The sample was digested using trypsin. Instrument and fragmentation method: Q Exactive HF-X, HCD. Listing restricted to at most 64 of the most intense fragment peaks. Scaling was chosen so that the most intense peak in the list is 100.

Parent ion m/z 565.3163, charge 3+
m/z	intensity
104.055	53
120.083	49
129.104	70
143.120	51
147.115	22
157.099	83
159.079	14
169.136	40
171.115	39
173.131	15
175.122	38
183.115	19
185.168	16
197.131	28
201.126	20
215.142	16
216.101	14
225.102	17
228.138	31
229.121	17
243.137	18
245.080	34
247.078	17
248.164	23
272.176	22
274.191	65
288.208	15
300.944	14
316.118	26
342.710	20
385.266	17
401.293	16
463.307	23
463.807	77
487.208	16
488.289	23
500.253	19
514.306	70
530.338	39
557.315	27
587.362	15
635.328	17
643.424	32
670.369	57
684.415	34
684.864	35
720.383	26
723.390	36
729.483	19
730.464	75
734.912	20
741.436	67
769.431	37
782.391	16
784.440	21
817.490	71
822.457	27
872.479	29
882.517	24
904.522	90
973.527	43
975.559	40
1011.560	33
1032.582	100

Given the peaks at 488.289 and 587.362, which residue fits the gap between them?
The spacing comes out at 99.073. That corresponds to valine (V), residue mass 99.068.

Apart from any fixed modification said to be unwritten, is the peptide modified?
No.

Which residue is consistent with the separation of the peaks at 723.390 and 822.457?
Measured gap 99.067 versus residue mass 99.068: a match to valine (V).

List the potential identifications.
TVGHVTQVMGPVVDVR, probability 99%

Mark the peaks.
[(104.055, "immonium M"), (173.131, "a_2"), (175.122, "y_1"), (183.115, "b_2-H2O"), (201.126, "b_2"), (274.191, "y_2"), (342.710, "y_6 2+"), (488.289, "y_4"), (587.362, "y_5"), (684.415, "y_6"), (723.390, "b_7"), (741.436, "y_7"), (822.457, "b_8"), (872.479, "y_8")]

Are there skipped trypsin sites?
No, none.

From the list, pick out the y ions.
y1, y2, y4, y5, y6, y7 and y8.